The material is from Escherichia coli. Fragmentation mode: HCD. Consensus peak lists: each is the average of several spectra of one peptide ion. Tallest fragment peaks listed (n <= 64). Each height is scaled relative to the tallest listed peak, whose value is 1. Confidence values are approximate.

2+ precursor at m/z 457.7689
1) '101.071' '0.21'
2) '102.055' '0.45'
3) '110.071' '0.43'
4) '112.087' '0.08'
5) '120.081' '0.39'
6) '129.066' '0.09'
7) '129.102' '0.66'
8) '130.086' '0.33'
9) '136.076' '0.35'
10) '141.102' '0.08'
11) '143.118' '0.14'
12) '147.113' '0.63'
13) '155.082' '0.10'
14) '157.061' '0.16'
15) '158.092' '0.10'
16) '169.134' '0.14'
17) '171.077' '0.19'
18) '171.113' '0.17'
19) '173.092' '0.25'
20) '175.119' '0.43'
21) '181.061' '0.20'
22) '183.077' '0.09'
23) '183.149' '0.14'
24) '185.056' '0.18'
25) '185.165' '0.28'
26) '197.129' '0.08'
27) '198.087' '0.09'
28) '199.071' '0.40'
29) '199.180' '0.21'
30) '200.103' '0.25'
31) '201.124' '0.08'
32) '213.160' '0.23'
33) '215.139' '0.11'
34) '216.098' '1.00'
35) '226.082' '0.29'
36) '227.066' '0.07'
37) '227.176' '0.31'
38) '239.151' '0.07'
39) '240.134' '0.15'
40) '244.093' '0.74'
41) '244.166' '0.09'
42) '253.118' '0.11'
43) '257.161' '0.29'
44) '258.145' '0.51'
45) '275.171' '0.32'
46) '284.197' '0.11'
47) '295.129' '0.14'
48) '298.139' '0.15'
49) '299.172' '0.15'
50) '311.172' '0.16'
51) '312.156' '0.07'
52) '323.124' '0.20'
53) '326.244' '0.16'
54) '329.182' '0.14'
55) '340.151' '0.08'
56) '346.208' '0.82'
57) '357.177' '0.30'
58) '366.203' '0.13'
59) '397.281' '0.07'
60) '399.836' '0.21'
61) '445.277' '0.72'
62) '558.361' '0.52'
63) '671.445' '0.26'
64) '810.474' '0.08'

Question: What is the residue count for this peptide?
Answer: Residue count: 8.

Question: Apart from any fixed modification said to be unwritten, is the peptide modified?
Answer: No reportable modification.

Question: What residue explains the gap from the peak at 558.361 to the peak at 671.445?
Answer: Gap of 113.084 observed, consistent with residue mass 113.084 for leucine or isoleucine (L/I).

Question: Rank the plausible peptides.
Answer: NELIVAQK
Match confidence: 0.99

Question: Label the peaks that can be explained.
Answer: {"imm Q": 101.071, "imm E": 102.055, "y1-H2O": 129.102, "y1-NH3": 130.086, "internal VA-CO": 143.118, "y1": 147.113, "internal VA": 171.113, "internal IV-CO": 185.165, "internal LI-CO": 199.180, "internal AQ": 200.103, "internal IV": 213.160, "a2": 216.098, "b2-H2O": 226.082, "b2-NH3": 227.066, "internal LI": 227.176, "b2": 244.093, "y2-H2O": 257.161, "y2-NH3": 258.145, "y2": 275.171, "internal IVA": 284.197, "internal VAQ": 299.172, "internal LIV": 326.244, "a3": 329.182, "b3-NH3": 340.151, "y3": 346.208, "b3": 357.177, "internal LIVA": 397.281, "y4": 445.277, "y5": 558.361, "y6": 671.445}

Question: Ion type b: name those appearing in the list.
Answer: b2 and b3.